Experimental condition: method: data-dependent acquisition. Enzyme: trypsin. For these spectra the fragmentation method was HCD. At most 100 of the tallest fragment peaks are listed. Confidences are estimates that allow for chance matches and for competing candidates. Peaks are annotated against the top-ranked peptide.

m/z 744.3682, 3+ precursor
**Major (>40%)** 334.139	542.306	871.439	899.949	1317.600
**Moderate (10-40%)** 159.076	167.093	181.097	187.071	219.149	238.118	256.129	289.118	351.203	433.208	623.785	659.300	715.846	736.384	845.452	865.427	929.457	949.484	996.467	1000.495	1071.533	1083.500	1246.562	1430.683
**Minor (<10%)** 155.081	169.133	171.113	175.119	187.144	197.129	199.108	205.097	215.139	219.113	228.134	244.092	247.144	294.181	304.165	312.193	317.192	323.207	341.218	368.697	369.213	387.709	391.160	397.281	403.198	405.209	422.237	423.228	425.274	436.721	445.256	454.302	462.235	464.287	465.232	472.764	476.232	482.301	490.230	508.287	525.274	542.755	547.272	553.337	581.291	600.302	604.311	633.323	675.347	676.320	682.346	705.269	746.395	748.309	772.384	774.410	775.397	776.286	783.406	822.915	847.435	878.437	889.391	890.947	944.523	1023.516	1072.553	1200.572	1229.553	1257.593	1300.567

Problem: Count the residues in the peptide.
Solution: 21 residues in total.

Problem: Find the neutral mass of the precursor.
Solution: It is 2230.083 Da, since (m/z − 1.00728) × 3 gives that value.

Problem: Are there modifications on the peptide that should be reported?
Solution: Yes, record carbamidomethylation on H15.

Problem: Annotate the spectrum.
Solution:
175.119 y1 +R
317.192 y3 +AA
445.256 y5 +GA
542.306 y6 +P
736.384 y7 +H[Carbamidomethyl]
368.697 y7 2+
865.427 y8 +E
996.467 y9 +M
1083.500 y10 +S
1246.562 y11 +Y
623.785 y11 2+
1317.600 y12 +A
659.300 y12 2+
1430.683 y13 +I
715.846 y13 2+
772.384 y14 2+ +L
822.915 y15 2+ +T
871.439 y16 2+ +P
899.949 y17 2+ +G
949.484 y18 2+ +V
633.323 y18 3+
682.346 y19 3+ +F
187.071 b2 +DA
334.139 b3 +F
433.208 b4 +V
490.230 b5 +G
525.274 y6-NH3
1300.567 y12-NH3
890.947 y17-H2O 2+
783.406 b8-H2O
159.076 a2
462.235 a5
155.081 GP internal
171.113 PT-CO internal
181.097 PT-H2O internal
187.144 TL-CO internal
197.129 TL-H2O internal
199.108 PT internal
215.139 TL internal
219.113 AF internal
219.149 FV-CO internal
238.118 GPT-H2O internal
247.144 FV internal
256.129 GPT internal
294.181 PTL-H2O internal
304.165 FVG internal
312.193 PTL internal
369.213 GPTL internal
425.274 PTLI internal

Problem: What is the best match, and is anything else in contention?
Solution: DAFVGPTLIAYSMEH[Carbamidomethyl]PGAAAR
Match confidence: fairly confident, 90%